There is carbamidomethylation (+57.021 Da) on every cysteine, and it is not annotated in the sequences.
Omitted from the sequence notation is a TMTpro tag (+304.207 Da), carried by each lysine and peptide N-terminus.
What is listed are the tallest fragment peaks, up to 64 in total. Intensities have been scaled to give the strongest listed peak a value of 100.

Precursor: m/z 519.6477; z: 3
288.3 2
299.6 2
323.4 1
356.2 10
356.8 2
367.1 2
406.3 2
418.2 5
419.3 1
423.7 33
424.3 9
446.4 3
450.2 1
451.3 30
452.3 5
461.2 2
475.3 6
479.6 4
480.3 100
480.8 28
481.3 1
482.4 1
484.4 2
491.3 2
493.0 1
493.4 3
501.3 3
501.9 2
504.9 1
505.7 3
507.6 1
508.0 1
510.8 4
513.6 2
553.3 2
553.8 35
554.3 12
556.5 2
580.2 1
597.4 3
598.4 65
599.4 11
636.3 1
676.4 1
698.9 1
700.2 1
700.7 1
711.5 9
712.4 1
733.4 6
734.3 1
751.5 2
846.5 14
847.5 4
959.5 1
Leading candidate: NEGAGLLFK
Confidence: 99%
Modified residues: only the fixed ones
Calculated mass: 1555.9219 Da
Mass error: -0.4 ppm
Explained intensity: 73%
Bond coverage: 4 of 8
Source protein: Undecaprenyl-phosphate galactosephosphotransferase (KY5_0167c, A0A291Q109)
Residues: 385-393
Identified fragments: 451.3 y1 | 598.4 y2 | 299.6 y2 2+ | 711.5 y3 | 356.2 y3 2+ | 733.4 b5 | 846.5 b6 | 423.7 b6 2+ | 480.3 b7 2+ | 553.8 b8 2+ | 513.6 p-H2O 3+ | 452.3 y1 isotope | 599.4 y2 isotope | 712.4 y3 isotope | 734.3 b5 isotope | 847.5 b6 isotope

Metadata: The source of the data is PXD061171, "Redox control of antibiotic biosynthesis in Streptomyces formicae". The sample derives from Streptomyces formicae. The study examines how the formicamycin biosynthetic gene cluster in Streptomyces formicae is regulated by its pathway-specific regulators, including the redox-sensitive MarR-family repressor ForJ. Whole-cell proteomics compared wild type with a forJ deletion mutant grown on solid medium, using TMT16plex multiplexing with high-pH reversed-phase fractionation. The sample: material: whole-cell biomass; medium: SFM agar; time: 5 days growth. The proteins underwent trypsin digestion. The fragmentation method was CID, and the measurements were made on Orbitrap Eclipse. MS2 resolution: low (0.5 m/z tolerance).